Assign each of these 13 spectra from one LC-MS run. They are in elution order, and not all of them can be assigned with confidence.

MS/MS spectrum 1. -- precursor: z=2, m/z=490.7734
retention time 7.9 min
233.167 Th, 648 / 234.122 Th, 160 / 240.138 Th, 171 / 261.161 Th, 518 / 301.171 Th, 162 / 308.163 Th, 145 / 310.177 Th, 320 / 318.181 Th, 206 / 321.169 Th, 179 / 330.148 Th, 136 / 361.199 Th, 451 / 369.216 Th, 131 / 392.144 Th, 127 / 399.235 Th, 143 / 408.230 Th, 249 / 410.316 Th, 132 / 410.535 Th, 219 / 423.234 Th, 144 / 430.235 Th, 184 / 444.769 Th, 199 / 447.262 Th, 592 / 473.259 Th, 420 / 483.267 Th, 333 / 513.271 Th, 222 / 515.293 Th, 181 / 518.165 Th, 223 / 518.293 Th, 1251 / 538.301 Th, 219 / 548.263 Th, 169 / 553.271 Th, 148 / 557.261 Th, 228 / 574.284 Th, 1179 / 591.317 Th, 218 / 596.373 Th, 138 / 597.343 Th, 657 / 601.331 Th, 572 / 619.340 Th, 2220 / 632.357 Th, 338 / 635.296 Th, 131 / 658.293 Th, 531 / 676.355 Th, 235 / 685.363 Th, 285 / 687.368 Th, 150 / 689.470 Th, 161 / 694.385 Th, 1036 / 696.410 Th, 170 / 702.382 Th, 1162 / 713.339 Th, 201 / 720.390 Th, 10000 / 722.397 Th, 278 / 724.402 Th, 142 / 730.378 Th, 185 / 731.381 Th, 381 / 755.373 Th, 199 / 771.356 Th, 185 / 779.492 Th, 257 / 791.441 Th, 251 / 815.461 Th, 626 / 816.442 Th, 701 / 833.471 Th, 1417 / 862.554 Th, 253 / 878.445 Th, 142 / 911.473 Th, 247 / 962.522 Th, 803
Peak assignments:
447.262 → y3 +K(+57.02)DK
518.293 → y4 +A
619.340 → y5 +T
310.177 → y5 2+
720.390 → y6 +T
833.471 → y7 +L
261.161 → b2 +FL
430.235 → y3-NH3
601.331 → y5-H2O
301.171 → y5-H2O 2+
815.461 → y7-H2O
816.442 → y7-NH3
408.230 → y7-H2O 2+
702.382 → b6-NH3
233.167 → a2
Putative peptide: FLTTAK(+57.02)DK, probability 0.45; FLTTAKD(+57.02)K, probability 0.25
Same sequence; the site is what is uncertain.

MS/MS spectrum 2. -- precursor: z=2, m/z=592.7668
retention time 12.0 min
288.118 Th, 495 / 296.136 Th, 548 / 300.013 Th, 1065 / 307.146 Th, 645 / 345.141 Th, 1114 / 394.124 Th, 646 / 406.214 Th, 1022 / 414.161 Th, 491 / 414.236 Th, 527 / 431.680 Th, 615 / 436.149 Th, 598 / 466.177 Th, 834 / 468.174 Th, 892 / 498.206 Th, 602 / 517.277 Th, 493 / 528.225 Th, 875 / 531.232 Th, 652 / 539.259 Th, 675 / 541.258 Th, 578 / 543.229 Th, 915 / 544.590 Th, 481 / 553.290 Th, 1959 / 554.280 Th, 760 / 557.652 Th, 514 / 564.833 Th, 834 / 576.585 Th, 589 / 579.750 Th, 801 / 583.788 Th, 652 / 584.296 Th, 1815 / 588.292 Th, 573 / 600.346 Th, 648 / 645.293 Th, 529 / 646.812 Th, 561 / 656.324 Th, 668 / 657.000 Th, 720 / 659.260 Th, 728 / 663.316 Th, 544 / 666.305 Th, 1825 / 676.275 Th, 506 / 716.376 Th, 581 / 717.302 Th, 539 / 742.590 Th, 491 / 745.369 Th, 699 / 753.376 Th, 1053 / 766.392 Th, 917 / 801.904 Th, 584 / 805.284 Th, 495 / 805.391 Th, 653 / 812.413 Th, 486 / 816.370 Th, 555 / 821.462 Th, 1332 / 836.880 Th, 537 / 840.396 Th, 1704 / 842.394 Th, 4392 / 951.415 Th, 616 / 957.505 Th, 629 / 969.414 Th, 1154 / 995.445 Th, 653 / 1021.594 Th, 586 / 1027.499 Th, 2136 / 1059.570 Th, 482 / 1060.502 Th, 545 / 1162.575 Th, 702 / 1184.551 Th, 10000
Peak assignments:
307.146 → y2 +C(+57.02)K
406.214 → y3 +V
553.290 → y4 +F
753.376 → y6 +AE
840.396 → y7 +S
345.141 → b3 +(+57.02)-TGE
951.415 → y8-H2O
414.161 → b4-H2O
Putative peptide: (+57.02)-TGESAEFVC(+57.02)K, probability 0.35; TGE(+57.02)SAEFVC(+57.02)K, probability 0.05
Same sequence; the site is what is uncertain.

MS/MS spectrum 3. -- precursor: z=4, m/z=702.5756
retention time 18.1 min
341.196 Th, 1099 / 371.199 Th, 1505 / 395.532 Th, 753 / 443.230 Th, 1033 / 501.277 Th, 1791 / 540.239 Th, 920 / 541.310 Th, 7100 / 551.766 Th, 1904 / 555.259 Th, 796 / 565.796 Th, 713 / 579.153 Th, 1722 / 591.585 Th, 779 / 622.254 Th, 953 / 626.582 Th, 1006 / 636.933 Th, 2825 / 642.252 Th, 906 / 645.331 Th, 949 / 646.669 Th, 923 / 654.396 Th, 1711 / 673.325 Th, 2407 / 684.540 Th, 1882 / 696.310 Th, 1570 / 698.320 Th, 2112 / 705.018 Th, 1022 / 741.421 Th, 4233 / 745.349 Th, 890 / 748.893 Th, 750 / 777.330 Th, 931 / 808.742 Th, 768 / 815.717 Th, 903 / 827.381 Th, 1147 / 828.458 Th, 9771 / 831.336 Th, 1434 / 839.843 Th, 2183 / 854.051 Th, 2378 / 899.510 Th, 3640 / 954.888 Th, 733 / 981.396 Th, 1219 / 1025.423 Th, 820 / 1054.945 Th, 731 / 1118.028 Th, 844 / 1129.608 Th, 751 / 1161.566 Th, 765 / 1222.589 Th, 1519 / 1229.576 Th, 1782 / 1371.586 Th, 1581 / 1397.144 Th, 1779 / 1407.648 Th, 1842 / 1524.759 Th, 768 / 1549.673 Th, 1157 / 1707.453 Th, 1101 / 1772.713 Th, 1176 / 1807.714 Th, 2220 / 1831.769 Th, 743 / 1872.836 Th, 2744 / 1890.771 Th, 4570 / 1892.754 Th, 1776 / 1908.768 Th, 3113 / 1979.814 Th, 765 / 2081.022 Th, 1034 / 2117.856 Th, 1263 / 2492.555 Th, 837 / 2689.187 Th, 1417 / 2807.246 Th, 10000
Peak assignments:
341.196 → y3 +HGK
541.310 → y5 +SL
654.396 → y6 +I
741.421 → y7 +S
828.458 → y8 +S
899.510 → y9 +A
827.381 → y22 3+
1229.576 → b11
839.843 → b14 2+ +C(+57.02)C(+57.02)E
1807.714 → b15 +E
1908.768 → b16 +T
954.888 → b16 2+
1979.814 → b17 +A
540.239 → b5-H2O
1371.586 → b12-H2O
831.336 → b14-NH3 2+
1890.771 → b16-H2O
981.396 → b17-H2O 2+
1025.423 → b18-NH3 2+
698.320 → precursor-NH3 4+
2807.246 → precursor
579.153 → int(C(+57.02)C(+57.02)EE)
Putative peptide: FT(-18.01)PTETNKAEQC(+57.02)C(+57.02)EETASSISLHGK, probability 0.10; FTPT(-18.01)ETNKAEQC(+57.02)C(+57.02)EETASSISLHGK, probability 0.10; FTPTE(-18.01)TNKAEQC(+57.02)C(+57.02)EETASSISLHGK, probability 0.05
Same sequence; the site is what is uncertain.

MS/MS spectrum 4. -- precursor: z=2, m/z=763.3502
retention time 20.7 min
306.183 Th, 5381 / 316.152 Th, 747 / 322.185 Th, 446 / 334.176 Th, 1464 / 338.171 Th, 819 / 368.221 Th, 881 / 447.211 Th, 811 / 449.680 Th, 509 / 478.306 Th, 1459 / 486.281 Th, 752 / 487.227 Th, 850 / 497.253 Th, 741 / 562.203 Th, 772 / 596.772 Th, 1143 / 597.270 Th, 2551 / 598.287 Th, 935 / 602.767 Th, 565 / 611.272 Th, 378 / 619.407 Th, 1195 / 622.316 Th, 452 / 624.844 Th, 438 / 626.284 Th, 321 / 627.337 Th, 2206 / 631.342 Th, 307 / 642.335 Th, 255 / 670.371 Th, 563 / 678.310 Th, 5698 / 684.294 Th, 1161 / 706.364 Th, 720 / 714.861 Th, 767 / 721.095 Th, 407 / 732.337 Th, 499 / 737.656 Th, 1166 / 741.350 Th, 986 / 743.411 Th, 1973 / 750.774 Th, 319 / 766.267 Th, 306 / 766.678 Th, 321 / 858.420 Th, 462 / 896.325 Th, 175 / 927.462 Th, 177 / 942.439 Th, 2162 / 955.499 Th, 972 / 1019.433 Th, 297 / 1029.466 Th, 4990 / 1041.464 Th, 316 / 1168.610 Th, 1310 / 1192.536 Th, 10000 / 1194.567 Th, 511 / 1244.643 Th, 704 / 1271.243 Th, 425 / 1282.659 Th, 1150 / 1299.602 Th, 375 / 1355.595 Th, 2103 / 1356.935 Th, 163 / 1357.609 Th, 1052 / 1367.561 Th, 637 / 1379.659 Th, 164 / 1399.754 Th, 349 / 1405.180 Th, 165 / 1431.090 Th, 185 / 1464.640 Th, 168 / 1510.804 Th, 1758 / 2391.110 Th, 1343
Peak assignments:
322.185 → y2 +FR
1029.466 → y8
1192.536 → y9 +Y
596.772 → y9 2+
1355.595 → y10 +Y
678.310 → y10 2+
334.176 → b2 +(+57.02)-LY
497.253 → b3 +Y
1041.464 → b8
602.767 → b9 2+ +Y
306.183 → a2
Putative peptide: (+57.02)-LYYGDDEKYFR, probability 0.65

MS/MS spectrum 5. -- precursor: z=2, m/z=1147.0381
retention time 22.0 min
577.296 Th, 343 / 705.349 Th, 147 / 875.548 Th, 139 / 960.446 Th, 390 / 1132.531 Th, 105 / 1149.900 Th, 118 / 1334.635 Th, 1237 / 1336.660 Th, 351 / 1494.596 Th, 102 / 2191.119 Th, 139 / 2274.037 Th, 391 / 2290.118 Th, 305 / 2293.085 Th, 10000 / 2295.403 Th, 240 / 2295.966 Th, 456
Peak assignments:
577.296 → y5
705.349 → y7 +GA
1334.635 → y14
2293.085 → precursor
Putative peptide: GVDGQTGSGTVPGAEGFAGAP(+15.99)GYPK, probability 0.35

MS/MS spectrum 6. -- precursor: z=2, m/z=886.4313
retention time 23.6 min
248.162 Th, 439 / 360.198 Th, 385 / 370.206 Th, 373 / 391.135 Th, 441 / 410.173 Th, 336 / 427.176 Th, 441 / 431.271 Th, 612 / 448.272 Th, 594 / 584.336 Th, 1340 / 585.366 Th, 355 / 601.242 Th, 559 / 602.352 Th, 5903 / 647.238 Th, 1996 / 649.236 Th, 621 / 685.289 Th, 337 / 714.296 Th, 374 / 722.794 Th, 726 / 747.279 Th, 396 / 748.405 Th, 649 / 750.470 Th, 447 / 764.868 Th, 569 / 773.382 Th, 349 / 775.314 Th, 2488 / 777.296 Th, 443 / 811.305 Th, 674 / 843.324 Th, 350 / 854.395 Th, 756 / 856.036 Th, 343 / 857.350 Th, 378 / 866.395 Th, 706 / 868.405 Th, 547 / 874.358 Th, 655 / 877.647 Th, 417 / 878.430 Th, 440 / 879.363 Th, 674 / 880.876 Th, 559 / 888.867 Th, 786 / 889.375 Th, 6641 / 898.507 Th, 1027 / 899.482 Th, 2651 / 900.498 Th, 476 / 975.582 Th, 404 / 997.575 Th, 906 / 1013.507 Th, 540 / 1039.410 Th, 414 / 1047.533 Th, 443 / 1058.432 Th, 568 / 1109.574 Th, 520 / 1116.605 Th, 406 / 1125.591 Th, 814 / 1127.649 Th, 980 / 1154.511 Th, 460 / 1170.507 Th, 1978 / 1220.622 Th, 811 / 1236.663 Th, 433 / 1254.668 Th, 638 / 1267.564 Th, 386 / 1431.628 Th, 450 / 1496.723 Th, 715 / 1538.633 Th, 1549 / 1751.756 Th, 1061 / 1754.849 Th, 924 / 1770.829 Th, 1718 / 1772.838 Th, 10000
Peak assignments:
248.162 → y2 +TK
448.272 → y4 +SI
602.352 → y6 +PG
898.507 → y9 +NS(-18.01)L
997.575 → y10 +V
1254.668 → y12 +EQ
647.238 → b5
874.358 → b7 +QV
1170.507 → b10 +NS(-18.01)L
1267.564 → b11 +P
584.336 → y6-H2O
1236.663 → y12-H2O
857.350 → b7-NH3
1039.410 → b9-H2O
Putative peptide: DIC(+57.02)EEQVNS(-18.01)LPGSITK, probability 0.85

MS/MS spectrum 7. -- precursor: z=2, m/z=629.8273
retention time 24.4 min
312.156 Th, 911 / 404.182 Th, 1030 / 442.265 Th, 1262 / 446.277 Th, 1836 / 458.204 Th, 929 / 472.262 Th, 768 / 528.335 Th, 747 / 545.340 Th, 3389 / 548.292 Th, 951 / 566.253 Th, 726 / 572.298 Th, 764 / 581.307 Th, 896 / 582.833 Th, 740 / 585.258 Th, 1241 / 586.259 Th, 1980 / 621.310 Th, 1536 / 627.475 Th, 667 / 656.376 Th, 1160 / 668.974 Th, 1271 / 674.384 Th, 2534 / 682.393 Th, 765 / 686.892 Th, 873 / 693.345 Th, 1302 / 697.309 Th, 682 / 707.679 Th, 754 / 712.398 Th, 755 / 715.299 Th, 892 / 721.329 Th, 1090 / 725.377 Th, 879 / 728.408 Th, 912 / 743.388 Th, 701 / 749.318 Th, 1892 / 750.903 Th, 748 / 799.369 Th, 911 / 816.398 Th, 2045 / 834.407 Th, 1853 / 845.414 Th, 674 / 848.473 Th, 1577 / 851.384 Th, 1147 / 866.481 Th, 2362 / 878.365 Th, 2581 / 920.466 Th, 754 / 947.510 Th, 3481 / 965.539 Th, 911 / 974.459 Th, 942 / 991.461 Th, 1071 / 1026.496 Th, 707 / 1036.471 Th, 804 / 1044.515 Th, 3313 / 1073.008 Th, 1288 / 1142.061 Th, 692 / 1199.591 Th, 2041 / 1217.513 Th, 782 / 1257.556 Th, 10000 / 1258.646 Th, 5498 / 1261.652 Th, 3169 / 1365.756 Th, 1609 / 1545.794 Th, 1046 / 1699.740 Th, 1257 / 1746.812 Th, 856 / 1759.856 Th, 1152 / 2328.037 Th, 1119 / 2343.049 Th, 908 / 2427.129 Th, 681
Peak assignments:
446.277 → y4
545.340 → y5 +V
674.384 → y6 +E
834.407 → y7 +C(+57.02)
947.510 → y8 +I
1044.515 → y9 +N(-17.03)
312.156 → b3 +TLN(-17.03)
656.376 → y6-H2O
816.398 → y7-H2O
1026.496 → y9-H2O
621.310 → precursor-NH3 2+
1258.646 → precursor
Putative peptide: TLN(-17.03)IC(+57.02)EVGTIR, probability 0.75

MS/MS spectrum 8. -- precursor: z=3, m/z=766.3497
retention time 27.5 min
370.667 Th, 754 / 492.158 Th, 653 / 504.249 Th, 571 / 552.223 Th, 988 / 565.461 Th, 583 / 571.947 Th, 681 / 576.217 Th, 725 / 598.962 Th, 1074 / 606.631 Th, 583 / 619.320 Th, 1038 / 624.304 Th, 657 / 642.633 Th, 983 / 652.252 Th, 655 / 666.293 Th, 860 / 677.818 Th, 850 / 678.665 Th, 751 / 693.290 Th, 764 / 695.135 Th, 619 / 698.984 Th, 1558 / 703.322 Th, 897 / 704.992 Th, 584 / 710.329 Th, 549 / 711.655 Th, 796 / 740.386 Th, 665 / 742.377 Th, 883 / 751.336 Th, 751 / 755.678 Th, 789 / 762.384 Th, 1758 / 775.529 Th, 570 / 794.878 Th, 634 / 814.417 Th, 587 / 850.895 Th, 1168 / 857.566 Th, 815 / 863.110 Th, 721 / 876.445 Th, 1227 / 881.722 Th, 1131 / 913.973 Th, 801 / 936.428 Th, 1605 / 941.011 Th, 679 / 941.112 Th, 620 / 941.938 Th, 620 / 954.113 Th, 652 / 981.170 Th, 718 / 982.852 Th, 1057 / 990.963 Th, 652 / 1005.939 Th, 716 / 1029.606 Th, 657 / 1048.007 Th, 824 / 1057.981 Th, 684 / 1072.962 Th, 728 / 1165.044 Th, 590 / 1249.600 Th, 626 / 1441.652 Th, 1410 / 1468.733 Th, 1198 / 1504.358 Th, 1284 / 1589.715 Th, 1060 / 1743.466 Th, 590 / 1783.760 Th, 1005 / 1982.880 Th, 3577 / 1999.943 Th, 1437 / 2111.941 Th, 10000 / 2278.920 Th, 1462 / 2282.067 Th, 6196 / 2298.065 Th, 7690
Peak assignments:
876.445 → y7
504.249 → y8 2+ +M
850.895 → y14 2+
1999.943 → y17 +QGN
710.329 → b6
936.428 → b16 2+
1982.880 → y17-NH3
693.290 → b6-NH3
Putative peptide: WQ(-17.03)QGNIFSC(+57.02)SVMHEALHNR, probability 0.20; WQQ(-17.03)GNIFSC(+57.02)SVMHEALHNR, probability 0.20
Same sequence; the site is what is uncertain.

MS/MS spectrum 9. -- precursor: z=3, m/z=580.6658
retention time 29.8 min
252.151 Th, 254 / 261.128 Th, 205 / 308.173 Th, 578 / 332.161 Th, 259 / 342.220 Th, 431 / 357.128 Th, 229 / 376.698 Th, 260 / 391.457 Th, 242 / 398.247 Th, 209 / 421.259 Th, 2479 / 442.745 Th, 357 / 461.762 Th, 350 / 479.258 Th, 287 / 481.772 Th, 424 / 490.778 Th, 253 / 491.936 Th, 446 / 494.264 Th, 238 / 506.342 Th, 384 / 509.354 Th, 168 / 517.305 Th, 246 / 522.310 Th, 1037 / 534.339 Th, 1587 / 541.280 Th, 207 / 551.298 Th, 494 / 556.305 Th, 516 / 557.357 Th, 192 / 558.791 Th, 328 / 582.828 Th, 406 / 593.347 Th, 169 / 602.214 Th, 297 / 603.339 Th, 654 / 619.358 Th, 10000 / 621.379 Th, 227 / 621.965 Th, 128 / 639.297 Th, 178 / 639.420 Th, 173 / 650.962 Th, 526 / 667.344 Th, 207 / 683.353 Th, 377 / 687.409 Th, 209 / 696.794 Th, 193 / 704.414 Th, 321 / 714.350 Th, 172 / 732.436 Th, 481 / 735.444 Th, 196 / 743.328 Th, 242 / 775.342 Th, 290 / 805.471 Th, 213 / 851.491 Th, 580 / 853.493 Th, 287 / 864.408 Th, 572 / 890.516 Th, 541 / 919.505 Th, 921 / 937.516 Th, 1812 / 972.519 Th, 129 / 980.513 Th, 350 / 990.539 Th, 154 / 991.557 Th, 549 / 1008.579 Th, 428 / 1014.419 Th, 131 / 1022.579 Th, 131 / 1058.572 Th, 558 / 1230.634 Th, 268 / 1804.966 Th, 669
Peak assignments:
522.310 → y4
619.358 → y5 +P
732.436 → y6 +I
890.516 → y8 +SA
308.173 → b2 +(+57.02)-IH
421.259 → b3 +L
534.339 → b4 +I
621.379 → b5 +S
937.516 → b8 +TQS
342.220 → y3-NH3
551.298 → y10-H2O 2+
704.414 → b6-H2O
919.505 → b8-H2O
990.539 → b9-H2O
332.161 → int(PYA)
Putative peptide: (+57.02)-IHLISTQSAIPYALR, probability 0.65; IH(+57.02)LISTQSAIPYALR, probability 0.10
Same sequence; the site is what is uncertain.

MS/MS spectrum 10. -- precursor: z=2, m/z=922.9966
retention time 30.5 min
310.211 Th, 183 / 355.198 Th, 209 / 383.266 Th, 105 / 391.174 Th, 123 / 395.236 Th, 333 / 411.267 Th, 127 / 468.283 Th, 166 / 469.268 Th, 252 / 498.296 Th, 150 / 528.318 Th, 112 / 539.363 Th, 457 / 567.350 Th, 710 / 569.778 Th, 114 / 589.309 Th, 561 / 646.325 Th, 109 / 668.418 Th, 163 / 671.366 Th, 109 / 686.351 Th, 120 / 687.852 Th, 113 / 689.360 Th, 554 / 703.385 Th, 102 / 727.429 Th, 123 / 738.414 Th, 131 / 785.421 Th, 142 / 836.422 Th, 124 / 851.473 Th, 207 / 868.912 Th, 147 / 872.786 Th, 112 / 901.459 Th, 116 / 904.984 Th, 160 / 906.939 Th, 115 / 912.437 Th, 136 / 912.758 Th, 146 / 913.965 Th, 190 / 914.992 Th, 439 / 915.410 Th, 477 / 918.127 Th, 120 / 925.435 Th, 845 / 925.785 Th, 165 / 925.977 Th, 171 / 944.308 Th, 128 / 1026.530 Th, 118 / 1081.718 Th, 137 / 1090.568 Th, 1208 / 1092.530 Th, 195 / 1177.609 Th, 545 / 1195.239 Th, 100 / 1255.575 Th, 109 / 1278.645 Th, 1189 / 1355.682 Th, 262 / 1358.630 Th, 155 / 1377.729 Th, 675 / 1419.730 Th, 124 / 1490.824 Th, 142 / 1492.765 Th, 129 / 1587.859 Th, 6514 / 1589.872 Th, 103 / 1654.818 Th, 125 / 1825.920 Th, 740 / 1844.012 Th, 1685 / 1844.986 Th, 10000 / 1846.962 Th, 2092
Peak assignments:
395.236 → y3 +FTK
589.309 → y4 +H(+57.02)
1090.568 → y8
1177.609 → y9 +S
1278.645 → y10 +T
1377.729 → y11 +V
689.360 → y11 2+
1490.824 → y12 +I
1587.859 → y13 +P
355.198 → b4
468.283 → b5 +I
567.350 → b6 +V
785.421 → y13-H2O 2+
1844.986 → precursor
310.211 → int(PIV)
498.296 → int(PIVTS)
Putative peptide: SGIPIVTSPYQIH(+57.02)FTK, probability 0.70

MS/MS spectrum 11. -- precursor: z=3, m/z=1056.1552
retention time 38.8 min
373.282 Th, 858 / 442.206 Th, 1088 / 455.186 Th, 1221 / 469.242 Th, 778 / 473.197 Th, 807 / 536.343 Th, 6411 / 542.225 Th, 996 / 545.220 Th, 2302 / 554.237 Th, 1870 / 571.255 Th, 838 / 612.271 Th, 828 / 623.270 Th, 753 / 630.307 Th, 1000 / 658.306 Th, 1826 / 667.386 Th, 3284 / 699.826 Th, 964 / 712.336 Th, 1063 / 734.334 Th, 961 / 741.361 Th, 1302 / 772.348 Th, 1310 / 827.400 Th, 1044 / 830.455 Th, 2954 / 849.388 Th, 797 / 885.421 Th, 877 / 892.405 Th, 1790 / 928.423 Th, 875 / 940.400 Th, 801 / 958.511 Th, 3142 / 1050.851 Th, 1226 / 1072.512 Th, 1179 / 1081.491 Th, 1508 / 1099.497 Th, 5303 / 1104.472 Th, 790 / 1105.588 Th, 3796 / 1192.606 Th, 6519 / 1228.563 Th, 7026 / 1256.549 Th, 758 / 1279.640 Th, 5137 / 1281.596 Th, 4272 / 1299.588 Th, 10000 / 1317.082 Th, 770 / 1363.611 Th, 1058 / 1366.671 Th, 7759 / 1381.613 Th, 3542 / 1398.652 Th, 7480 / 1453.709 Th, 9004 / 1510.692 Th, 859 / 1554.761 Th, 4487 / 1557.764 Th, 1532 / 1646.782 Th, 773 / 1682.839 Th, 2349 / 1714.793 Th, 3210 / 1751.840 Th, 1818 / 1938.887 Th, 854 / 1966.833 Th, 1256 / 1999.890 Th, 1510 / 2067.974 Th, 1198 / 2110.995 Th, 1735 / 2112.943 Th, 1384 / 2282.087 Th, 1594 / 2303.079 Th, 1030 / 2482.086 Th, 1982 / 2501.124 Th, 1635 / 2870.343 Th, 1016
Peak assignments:
373.282 → y3 +LLK
536.343 → y4 +Y
1938.887 → y17
2067.974 → y18 +E
545.220 → b5
658.306 → b6 +L
772.348 → b7 +N
1099.497 → b10 +NNV
1228.563 → b11 +E
1299.588 → b12 +A
1398.652 → b13 +V
1081.491 → b10-H2O
1281.596 → b12-H2O
1381.613 → b13-NH3
630.307 → a6
442.206 → int(NNNV)
Putative peptide: NSVDELNNNVEAVSQ(-17.03)TSSSSFQYM(+15.99)YLLK, probability 0.25; NSVDELNNNVEAVSQTSSSSFQ(-17.03)YM(+15.99)YLLK, probability 0.15
Same sequence; the site is what is uncertain.

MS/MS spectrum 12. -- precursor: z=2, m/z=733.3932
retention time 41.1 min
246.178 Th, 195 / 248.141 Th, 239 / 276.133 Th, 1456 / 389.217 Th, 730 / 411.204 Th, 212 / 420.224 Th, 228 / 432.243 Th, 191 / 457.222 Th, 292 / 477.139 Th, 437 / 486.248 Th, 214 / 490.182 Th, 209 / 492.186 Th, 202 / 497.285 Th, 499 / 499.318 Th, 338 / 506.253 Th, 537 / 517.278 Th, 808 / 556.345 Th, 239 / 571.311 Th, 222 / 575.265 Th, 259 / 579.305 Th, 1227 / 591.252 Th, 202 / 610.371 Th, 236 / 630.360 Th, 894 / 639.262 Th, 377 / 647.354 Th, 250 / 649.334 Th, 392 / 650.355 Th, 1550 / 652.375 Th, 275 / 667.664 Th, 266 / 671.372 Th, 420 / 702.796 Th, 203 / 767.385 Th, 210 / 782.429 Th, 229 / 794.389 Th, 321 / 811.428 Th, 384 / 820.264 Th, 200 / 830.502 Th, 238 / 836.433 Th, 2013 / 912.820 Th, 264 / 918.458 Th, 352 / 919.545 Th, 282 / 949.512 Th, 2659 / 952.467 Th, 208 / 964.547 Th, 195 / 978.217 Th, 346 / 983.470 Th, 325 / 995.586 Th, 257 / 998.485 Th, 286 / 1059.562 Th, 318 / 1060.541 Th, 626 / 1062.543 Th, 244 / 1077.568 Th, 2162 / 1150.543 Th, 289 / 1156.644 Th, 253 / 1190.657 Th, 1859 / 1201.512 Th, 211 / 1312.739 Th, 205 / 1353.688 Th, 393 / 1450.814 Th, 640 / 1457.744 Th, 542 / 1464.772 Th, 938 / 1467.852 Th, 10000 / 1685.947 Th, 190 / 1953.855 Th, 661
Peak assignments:
246.178 → y2 +VK
432.243 → y4 +DA
579.305 → y5 +F
650.355 → y6 +A
836.433 → y7 +W
949.512 → y8 +L
1077.568 → y9 +Q
1190.657 → y10 +I
276.133 → b2 +(+57.02)-AF
389.217 → b3 +I
517.278 → b4 +Q
630.360 → b5 +L
1059.562 → y9-H2O
1060.541 → y9-NH3
248.141 → a2
Putative peptide: (+57.02)-AFIQLWAFDAVK, probability 0.70

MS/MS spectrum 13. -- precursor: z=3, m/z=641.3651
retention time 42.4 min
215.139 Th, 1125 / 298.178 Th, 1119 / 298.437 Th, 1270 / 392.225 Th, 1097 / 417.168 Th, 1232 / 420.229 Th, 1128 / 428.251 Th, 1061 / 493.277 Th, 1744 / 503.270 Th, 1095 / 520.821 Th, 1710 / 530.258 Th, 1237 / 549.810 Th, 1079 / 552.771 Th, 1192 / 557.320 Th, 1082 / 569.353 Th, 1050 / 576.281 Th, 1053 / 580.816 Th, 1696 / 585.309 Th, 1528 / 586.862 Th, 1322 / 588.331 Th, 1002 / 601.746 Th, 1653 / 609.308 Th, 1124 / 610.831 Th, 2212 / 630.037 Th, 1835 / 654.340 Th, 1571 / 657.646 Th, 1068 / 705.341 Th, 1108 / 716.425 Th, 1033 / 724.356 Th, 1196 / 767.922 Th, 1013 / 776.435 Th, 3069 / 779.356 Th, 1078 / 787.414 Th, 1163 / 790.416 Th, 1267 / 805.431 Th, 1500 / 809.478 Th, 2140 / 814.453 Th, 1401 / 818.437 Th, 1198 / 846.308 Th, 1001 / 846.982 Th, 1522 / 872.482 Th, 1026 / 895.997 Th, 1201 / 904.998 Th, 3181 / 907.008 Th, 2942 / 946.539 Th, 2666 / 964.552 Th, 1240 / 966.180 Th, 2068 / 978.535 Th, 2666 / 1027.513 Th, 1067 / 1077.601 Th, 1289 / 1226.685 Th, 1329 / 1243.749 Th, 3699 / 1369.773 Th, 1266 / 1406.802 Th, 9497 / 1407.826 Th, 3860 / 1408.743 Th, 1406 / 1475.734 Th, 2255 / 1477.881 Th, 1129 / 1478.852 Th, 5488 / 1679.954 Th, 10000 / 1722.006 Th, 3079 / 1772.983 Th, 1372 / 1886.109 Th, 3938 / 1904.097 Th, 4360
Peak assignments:
809.478 → y7
946.539 → y8 +H
586.862 → y10 2+ +LL
1243.749 → y11 +A
1406.802 → y12 +Y
1477.881 → y13 +A
1679.954 → y15 +TT
904.998 → y16 2+ +E
1226.685 → b11
895.997 → y16-H2O 2+
215.139 → a2
493.277 → int(LLHE)
Putative peptide: IETTAYALLHLLLHEGK, probability 0.98

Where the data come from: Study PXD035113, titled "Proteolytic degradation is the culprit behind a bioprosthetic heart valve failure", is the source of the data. Sample species: Homo sapiens. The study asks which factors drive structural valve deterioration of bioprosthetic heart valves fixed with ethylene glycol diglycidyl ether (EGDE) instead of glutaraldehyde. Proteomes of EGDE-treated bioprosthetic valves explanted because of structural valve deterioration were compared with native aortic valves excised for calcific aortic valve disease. Enzyme: trypsin. The measurements were made on maXis.